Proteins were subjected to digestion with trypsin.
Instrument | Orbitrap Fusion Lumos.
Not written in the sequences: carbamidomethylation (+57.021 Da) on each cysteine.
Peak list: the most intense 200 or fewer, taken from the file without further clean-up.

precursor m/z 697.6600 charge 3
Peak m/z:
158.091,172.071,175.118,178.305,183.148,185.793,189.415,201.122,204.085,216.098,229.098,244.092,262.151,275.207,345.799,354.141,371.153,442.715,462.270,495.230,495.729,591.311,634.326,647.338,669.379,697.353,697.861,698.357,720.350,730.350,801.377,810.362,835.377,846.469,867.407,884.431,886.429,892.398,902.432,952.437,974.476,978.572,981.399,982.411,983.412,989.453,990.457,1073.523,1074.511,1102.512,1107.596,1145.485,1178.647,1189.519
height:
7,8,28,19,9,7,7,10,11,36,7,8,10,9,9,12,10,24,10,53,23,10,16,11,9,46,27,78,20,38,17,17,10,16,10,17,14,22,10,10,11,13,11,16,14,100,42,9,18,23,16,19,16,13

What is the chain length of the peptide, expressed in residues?
19 residues.

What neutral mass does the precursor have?
By the relation M = (m/z − 1.00728) × 3, M is 2089.958 Da.

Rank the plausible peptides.
1) YRTPPDATAEPGDEESVTR 99%

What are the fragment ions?
158.091 -> y1-NH3, 175.118 -> y1, 201.122 -> internal-VT, 442.715 -> b8-H2O^2+, 462.270 -> y4, 495.230 -> y9^2+, 495.729 -> y9^2+ iso1, 591.311 -> y5, 720.350 -> y6, 730.350 -> b6, 801.377 -> b7, 835.377 -> y7, 884.431 -> b8-H2O, 892.398 -> y8, 902.432 -> b8, 989.453 -> y9, 990.457 -> y9 iso1, 1074.511 -> a10, 1102.512 -> b10, 1189.519 -> y11

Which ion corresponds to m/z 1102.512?
The peak at m/z 1102.512 belongs to b10, i.e. the first 10 residues (YRTPPDATAE), charge 1+.